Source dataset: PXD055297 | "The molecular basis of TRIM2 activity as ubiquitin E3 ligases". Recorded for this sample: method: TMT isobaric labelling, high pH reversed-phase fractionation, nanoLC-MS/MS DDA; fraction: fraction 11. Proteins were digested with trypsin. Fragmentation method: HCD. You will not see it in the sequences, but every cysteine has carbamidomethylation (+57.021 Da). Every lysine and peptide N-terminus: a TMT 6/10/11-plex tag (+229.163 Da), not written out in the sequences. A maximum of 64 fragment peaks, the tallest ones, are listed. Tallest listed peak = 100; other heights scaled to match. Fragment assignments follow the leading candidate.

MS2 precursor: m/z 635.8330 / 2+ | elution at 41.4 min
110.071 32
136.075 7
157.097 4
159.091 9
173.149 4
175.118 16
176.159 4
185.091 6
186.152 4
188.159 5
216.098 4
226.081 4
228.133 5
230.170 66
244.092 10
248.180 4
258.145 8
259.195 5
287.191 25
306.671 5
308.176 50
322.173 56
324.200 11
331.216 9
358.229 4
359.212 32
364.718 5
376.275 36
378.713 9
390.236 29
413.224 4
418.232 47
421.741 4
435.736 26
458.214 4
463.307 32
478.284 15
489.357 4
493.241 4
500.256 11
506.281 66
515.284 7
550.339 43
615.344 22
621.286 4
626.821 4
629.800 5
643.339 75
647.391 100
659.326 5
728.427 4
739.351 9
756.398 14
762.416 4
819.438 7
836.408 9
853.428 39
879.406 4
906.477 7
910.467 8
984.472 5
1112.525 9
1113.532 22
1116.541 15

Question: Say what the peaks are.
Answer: y1+ 175.12 | y5+ 659.33 | y7+ 853.43 | y8+ 984.47 | b1+ 287.19 | b2+ 418.23 | b3+ 515.28 | b7+ 910.47 | y3-NH3+ 458.21 | y6-NH3+ 739.35 | y7-NH3+ 836.41 | a1+ 259.20 | a2+ 390.24 | precursor-H2O++ 626.82 | immonium W 159.09 | cleaved tag 230.17

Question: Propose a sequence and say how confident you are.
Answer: GMPPPSNWR (confident, 99%)